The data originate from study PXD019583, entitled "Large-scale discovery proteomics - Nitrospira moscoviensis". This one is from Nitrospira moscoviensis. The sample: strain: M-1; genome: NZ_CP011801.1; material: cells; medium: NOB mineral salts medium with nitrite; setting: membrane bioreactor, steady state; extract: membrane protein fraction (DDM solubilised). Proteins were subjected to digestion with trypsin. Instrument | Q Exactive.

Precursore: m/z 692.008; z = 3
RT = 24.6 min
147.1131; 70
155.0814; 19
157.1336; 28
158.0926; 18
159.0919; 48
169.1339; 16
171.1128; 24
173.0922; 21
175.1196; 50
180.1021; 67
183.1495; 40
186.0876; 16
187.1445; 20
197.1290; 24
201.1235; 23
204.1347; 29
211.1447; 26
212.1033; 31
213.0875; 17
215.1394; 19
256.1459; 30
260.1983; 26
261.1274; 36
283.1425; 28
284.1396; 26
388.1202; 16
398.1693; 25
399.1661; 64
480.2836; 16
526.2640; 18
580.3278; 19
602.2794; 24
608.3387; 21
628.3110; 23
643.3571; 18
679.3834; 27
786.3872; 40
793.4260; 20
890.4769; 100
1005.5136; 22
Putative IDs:
* LM(ox)KPNAN(deam)PWDPNAQGYLK, 60%
* LM(ox)KPN(deam)ANPWDPNAQGYLK, 35%
The fragments leave the site open.
Measured neutral mass: 2073.002 Da
Labelled peaks for the first candidate: 890.48 [y8], 147.11 [y1], 399.17 [int N(deam)PW], 159.09 [immonium W], 786.39 [b7], 261.13 [b2], 283.14 [int PNA], 679.38 [y6], 260.20 [y2], 398.17 [int PNAN(deam)], 197.13 [b2-CH4SO], 1005.51 [y9], 608.34 [y5], 793.43 [y7], 526.26 [b9-H2O(2+)], 480.28 [y4]